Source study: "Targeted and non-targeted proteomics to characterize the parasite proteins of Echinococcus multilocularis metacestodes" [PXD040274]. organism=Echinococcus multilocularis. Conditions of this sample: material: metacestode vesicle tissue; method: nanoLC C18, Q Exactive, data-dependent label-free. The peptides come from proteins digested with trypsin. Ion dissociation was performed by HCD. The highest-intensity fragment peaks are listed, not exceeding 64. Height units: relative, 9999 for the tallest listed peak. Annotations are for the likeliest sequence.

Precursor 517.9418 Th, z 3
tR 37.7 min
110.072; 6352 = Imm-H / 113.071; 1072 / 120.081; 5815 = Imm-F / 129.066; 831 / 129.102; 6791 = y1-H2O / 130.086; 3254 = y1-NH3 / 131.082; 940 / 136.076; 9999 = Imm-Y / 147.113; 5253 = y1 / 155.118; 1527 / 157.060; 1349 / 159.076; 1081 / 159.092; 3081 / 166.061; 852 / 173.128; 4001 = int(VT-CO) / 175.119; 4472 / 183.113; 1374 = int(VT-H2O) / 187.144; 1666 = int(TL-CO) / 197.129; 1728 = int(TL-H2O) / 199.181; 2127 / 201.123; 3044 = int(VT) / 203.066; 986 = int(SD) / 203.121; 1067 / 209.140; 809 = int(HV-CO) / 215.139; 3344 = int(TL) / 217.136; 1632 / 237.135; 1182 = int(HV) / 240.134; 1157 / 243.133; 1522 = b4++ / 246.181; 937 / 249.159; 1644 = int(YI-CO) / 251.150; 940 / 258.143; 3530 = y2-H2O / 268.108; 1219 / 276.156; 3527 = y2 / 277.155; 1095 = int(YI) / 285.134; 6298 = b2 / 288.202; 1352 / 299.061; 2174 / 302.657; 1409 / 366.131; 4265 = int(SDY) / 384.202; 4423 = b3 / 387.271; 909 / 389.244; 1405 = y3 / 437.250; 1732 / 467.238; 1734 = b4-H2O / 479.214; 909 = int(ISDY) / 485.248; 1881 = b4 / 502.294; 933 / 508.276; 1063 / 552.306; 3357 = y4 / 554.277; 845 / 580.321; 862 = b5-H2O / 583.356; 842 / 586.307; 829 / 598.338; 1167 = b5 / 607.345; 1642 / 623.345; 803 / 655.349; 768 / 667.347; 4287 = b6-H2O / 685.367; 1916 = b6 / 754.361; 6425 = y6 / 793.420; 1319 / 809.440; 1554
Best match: FHVTLSISDYIEK
Estimated probability: 0.99
Next best: nothing close
Modified residues: none
Error: +3.5 ppm
Bonds covered: 10 of 12
From protein: Lysine--tRNA ligase (A0A068Y2T6)
Residues: 74-86
Residues whose order the peaks leave open: F1-H2, S8-D9